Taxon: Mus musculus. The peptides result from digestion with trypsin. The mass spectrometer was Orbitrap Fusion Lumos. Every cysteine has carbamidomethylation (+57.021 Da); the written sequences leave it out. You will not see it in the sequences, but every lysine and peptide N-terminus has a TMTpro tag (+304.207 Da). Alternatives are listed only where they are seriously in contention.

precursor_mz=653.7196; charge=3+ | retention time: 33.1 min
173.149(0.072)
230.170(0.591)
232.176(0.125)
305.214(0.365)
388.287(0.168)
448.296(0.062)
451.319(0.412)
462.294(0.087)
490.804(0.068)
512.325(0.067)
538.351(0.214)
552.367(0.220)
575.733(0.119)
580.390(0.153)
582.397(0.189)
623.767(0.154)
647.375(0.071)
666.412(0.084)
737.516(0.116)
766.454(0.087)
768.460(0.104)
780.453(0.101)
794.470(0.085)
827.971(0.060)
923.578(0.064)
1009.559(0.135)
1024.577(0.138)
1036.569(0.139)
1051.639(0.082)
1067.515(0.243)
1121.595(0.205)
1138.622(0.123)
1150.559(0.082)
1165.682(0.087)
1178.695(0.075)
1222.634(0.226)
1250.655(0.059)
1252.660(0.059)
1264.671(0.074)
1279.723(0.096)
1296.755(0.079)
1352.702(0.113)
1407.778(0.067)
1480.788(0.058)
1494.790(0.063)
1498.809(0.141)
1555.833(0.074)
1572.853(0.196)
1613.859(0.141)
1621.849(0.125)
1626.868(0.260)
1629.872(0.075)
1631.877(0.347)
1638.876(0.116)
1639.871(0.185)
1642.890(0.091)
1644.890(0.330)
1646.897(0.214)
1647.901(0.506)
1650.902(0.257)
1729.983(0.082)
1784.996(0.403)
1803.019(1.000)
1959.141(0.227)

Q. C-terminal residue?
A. Lysine, symbol K.

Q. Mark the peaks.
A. 451.319 (y1+ +K); 538.351 (y2+ +S); 666.412 (y3+ +Q); 780.453 (y4+ +N); 1036.569 (y7+ +GAQ); 1222.634 (y9+ +GE); 737.516 (b1+ +K); 923.578 (b3+ +GE); 462.294 (b3++); 490.804 (b4++ +G); 1051.639 (b5+ +A); 647.375 (b7++ +QN); 1959.141 (parent+); 305.214 (whole tag)

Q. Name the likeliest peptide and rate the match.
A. KGEGAQNQSK
Estimated confidence: 0.95

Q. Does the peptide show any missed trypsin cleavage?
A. 1 found, after K1.